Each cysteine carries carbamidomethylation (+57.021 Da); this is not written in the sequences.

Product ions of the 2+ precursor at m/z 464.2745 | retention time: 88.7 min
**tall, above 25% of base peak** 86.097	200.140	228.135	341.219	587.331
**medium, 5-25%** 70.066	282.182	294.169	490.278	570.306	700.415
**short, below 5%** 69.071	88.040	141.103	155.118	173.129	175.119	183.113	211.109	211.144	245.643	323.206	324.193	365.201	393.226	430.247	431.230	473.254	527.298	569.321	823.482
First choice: NLIPPAFR (confidence 99%)
PTMs: none
Elemental formula: C44H70N12O10
Matched intensity: 91%
Bonds covered: 5 of 7
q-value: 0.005
Taxon: Saccharomyces cerevisiae
Residues the ladder does not order: N1-L2, A6-F7
Peak assignments:
587.331,y5
200.140,a2
228.135,b2
86.097,Imm-L/I
341.219,b3
294.169,y5++
700.415,y6
490.278,y4
70.066,Imm-P
570.306,y5-NH3
175.119,y1
323.206,b3-H2O
324.193,b3-NH3
245.643,y4++
473.254,y4-NH3
211.109,b2-NH3
211.144,int. IP
393.226,y3

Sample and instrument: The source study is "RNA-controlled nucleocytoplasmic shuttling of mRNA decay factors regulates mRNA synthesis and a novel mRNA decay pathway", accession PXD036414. The sample derives from Saccharomyces cerevisiae. Conditions of this sample: treatment: anti-FLAG pull-down (bait Xrn1-FLAG); extract: SDS-PAGE in-gel tryptic digest. The proteins underwent trypsin digestion. Fragment spectra were generated by HCD and measured on Q Exactive.